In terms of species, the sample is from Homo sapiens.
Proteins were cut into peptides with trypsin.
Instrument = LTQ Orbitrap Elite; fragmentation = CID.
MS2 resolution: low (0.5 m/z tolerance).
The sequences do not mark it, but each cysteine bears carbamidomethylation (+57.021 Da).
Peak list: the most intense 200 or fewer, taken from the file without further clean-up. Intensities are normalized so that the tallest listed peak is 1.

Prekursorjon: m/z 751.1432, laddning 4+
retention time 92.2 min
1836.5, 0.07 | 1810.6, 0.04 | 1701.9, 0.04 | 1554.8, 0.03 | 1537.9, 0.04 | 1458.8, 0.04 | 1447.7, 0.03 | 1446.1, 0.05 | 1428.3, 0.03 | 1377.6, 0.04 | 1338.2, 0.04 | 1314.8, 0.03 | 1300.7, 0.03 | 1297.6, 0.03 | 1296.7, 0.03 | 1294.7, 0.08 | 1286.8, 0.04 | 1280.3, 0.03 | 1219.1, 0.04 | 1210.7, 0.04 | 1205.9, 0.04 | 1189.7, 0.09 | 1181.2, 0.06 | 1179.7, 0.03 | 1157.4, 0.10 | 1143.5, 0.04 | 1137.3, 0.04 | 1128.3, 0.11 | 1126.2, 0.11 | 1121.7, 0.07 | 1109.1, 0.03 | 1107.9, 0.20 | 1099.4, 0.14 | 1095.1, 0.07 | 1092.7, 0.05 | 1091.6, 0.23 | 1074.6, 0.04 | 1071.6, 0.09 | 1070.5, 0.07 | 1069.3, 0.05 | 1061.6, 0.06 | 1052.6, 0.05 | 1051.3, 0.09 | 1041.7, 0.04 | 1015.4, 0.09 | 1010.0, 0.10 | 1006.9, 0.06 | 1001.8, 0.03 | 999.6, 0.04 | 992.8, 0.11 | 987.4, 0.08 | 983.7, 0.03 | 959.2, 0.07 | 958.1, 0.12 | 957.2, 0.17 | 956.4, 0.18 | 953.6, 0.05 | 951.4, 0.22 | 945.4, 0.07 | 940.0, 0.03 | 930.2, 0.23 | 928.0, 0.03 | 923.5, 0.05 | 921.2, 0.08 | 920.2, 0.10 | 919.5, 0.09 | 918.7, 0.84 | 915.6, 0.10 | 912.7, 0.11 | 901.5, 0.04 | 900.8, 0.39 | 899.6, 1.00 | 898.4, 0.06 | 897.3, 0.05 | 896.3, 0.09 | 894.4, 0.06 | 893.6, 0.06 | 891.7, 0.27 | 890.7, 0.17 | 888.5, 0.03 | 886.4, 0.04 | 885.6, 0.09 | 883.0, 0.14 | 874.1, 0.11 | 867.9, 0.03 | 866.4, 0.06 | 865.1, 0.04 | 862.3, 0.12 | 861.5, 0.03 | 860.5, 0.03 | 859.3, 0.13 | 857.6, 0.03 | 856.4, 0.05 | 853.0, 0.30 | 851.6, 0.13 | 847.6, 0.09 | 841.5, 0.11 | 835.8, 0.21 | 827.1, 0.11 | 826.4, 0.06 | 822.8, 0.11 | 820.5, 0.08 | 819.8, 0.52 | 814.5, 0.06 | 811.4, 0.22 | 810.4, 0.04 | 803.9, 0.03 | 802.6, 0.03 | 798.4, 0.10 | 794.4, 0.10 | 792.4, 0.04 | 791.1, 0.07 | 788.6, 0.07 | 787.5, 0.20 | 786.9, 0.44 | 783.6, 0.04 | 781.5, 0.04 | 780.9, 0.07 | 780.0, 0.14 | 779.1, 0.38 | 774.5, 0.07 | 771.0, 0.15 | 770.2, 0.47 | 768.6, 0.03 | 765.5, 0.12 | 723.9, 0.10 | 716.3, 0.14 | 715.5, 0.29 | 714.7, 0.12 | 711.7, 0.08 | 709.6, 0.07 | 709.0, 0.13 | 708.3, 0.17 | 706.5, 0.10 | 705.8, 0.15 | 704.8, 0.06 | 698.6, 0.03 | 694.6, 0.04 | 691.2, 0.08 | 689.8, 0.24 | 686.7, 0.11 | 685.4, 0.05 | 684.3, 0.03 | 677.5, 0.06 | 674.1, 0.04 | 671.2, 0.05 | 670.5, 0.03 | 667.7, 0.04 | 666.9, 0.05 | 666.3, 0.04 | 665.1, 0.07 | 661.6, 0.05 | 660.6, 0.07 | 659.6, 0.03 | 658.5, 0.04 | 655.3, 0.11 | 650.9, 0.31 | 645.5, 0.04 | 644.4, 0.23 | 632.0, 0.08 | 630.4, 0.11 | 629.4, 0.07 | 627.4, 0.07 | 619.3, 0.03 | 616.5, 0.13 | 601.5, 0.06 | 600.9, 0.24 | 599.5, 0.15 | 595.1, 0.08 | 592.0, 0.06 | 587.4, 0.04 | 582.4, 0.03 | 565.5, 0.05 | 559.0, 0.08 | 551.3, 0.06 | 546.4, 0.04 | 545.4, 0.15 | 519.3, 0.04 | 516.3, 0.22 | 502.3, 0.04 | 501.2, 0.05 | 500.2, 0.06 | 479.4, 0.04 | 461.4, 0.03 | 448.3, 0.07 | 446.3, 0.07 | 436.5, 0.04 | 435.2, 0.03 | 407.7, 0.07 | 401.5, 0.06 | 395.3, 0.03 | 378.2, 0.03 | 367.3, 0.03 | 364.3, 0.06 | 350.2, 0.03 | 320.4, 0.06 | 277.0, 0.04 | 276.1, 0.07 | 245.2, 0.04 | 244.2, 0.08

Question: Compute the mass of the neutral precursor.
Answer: 3000.544 Da, obtained as 4 × (m/z − 1.00728).

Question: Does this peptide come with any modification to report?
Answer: Yes, this peptide has oxidation on M10.

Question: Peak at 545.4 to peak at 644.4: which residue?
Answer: Difference 99.0, in line with valine (V) (residue mass 99.1).

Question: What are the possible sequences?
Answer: GLFQVVSGGM[Oxidation]VLQLQQGDQVWVEKDPK [very high]

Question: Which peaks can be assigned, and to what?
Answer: [(446.3, "b4"), (545.4, "b5"), (546.4, "b5 13C"), (616.5, "y5 or a6"), (644.4, "b6"), (645.5, "b6 13C"), (650.9, "y11(2+)"), (715.5, "y6"), (716.3, "y6 13C"), (723.9, "b14(2+)"), (770.2, "y13-H2O(2+)"), (779.1, "y13(2+)"), (786.9, "y21(3+)"), (787.5, "b15(2+)"), (819.8, "y22(3+)"), (835.8, "y14(2+)"), (851.6, "b16(2+)"), (853.0, "y23(3+)"), (890.7, "y15-H2O(2+)"), (899.6, "y15(2+)"), (901.5, "y7"), (956.4, "y16(2+)"), (992.8, "b19-H2O(2+) or b10"), (1051.3, "b20(2+)"), (1091.6, "b11"), (1092.7, "b11 13C"), (1107.9, "y19(2+)"), (1300.7, "y11"), (1701.9, "b16")]